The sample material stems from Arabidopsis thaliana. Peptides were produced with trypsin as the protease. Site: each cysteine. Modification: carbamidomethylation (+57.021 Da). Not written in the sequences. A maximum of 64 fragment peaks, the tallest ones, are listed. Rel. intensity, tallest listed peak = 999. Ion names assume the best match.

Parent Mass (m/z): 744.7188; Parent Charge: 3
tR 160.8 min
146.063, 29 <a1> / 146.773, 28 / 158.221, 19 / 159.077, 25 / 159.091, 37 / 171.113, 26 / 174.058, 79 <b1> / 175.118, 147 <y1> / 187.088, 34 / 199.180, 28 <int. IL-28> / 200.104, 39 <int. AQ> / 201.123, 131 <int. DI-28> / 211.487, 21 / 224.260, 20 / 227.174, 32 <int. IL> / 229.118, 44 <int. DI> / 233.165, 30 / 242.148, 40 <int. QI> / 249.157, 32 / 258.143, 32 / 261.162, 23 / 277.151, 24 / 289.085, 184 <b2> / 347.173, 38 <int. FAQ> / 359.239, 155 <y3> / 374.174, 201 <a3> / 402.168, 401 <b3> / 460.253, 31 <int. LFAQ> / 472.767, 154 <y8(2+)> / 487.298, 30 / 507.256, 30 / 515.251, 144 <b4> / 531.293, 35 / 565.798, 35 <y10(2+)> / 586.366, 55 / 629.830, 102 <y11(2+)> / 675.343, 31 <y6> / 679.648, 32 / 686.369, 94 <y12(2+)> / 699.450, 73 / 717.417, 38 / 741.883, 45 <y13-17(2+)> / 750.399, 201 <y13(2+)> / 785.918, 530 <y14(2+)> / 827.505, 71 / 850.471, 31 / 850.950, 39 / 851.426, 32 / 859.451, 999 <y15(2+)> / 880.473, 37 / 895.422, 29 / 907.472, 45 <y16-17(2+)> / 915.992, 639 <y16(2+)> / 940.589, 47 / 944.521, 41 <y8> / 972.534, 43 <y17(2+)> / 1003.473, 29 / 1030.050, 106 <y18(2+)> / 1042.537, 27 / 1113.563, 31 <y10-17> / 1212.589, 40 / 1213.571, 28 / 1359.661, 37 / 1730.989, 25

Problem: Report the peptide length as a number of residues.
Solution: Its length is 19 residues.

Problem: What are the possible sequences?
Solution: [Acetyl]-MDILFAQIQADLRSNDALR
Probability correct: 0.99

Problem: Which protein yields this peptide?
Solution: Protein TPLATE (TPLATE, F4J8D3), residues 1 to 19; the same sequence is also encoded elsewhere (other genes: 1).

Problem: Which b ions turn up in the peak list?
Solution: b1, b2, b3 and b4.